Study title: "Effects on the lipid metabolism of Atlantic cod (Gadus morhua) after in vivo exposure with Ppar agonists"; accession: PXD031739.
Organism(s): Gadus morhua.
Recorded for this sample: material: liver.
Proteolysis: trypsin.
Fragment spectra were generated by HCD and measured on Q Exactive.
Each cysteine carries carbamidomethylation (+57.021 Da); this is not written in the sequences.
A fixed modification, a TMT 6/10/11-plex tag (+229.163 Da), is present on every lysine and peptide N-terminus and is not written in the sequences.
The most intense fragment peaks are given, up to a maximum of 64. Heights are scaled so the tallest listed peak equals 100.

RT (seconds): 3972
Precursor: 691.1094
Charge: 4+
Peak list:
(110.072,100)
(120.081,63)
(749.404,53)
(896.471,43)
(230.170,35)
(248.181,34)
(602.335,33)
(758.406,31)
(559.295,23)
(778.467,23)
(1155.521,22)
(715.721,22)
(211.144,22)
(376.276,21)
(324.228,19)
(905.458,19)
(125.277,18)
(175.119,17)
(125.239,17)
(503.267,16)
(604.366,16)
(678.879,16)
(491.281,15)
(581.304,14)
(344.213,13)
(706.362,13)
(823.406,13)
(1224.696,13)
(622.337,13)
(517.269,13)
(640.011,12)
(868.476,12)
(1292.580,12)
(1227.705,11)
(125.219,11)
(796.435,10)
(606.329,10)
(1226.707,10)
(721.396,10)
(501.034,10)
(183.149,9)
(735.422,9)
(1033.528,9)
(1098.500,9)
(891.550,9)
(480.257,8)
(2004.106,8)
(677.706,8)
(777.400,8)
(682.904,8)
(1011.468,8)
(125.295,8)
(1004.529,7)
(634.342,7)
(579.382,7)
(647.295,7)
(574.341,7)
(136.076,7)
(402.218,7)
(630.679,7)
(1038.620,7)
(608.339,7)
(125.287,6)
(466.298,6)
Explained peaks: {"Imm-H": 110.072, "Imm-F": 120.081, "y1": 175.119, "internal-PL-CO": 183.149, "internal-PL": 211.144, "whole tag": 230.170, "internal-PLL": 324.228, "b2": 402.218, "y4": 480.257, "b3": 503.267, "b7²⁺": 517.269, "a4": 574.341, "y5": 581.304, "b4": 602.335, "b9²⁺": 622.337, "b10²⁺": 678.879, "b11²⁺": 735.422, "b5": 749.404, "y7": 823.406, "a6": 868.476, "b6": 896.471, "y9": 1011.468, "b7": 1033.528, "y10": 1098.500, "y11": 1155.521, "y12": 1292.580}
Candidate peptides:
1. GDTVFFHPLLIHGSGMNQTTGFR (firm)
Mods: only the fixed ones; Mass error: +2.7 ppm; Bond coverage: 16 of 22; Protein match: phytanoyl-CoA dioxygenase (PHYH, A0A8C4Z9T6); Location: 241-263; Protein's organism: Gadus morhua; Neutral mass: 2760.408 Da; Order not shown by the fragments: G1-D2, P8-L9, G15-M16, N17-Q18, T20-F22